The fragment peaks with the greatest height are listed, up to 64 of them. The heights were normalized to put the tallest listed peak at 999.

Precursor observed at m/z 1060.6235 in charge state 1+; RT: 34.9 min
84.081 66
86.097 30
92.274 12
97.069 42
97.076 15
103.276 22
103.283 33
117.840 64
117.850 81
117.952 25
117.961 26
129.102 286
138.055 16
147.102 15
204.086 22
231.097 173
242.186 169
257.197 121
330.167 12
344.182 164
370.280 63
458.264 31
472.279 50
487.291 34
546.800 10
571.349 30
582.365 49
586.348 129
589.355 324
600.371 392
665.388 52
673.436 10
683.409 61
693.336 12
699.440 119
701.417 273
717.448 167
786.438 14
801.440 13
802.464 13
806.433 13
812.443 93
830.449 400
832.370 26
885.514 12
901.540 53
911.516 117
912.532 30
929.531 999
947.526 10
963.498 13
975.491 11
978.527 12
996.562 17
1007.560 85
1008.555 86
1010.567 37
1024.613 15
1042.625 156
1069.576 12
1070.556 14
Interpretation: TEIKKTEVL [99%]
Modifications: none | Precursor error: -1.3 ppm | Explained intensity: 65% | From protein: RuvB-like 1 (RUVBL1, Q9Y265) | Location: 104-112 | Precursor neutral mass: 1059.616 Da
Peak annotations: immonium K-NH3 at 84.08; immonium L/I at 86.10; b2 at 231.10; IK internal at 242.19; KK internal at 257.20; TEV internal at 330.17; b3 at 344.18; IKK internal at 370.28; KTEV internal at 458.26; b4 at 472.28; y5-H2O at 571.35; b5-H2O at 582.37; y5 at 589.36; b5 at 600.37; b6-H2O at 683.41; y6-H2O at 699.44; b6 at 701.42; y6 at 717.45; b7-H2O at 812.44; a8 at 901.54; b8-H2O at 911.52; b8 at 929.53

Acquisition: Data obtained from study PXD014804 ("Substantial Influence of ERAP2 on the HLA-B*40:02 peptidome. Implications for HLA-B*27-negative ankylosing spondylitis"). The origin of the sample is Homo sapiens. Conditions of this sample: strain: HMy2.C1R transfected with HLA-B*40:02; material: B lymphoblastoid cells; extract: HLA class I-bound peptides (W6/32 immunoaffinity, acid elution). Protease treatment was omitted before the peptides were measured. Mass spectrometer: Q Exactive. Fragmentation method: HCD.